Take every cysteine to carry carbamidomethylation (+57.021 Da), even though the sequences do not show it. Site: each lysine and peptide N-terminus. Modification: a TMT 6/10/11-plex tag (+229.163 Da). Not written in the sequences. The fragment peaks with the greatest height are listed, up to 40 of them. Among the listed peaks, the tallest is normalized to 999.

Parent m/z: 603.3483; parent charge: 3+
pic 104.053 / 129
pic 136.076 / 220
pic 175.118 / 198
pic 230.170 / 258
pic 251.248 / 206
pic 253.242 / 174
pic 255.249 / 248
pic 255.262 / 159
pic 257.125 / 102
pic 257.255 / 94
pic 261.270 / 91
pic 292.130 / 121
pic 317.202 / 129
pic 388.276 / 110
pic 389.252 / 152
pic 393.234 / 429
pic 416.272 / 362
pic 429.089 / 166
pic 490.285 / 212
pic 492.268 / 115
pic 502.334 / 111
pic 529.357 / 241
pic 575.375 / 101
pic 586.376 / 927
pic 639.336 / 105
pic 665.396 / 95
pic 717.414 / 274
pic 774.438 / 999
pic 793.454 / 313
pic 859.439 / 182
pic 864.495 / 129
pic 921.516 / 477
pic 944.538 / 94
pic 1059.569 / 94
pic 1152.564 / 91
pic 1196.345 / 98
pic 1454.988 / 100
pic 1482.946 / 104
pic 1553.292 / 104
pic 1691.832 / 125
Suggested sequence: SVIGMGIGAGAYILTR
How sure: 99%
Other contenders: none close
Modifications: only the fixed ones | Bond coverage: 13 of 15 | Precursor neutral mass: 1807.023 Da
Ions assigned: y1 = 175.118; y3 = 389.252; y4 = 502.334; y5 = 665.396; y7 = 793.454; y8 = 864.495; y9 = 921.516; b1 = 317.202; b2 = 416.272; b3 = 529.357; b4 = 586.376; b5 = 717.414; b6 = 774.438; b8 = 944.538; a2 = 388.276; internal GAGA = 257.125; internal GAY = 292.130; immonium M = 104.053; immonium Y = 136.076; tag ion = 230.170

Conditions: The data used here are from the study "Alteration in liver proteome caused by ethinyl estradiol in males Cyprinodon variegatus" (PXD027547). This one is from Cyprinodon variegatus. Liver proteins extracted in urea/thiourea/CHAPS by sonication, acetone precipitated, trypsin digested, TMT10-plex labelled, pooled, high-pH reversed-phase fractionated into 8 fractions; nanoLC (EASY-nLC) ESI-MS/MS on LTQ Orbitrap Elite. Experimental condition: run type: fraction series; material: liver; sex: male; TMT mix: 5 ethinyl estradiol 100 ng/L pools and 5 solvent control (DMSO) pools; time: 7 days exposure. The protease used was trypsin. Instrument for these spectra: LTQ Orbitrap Elite.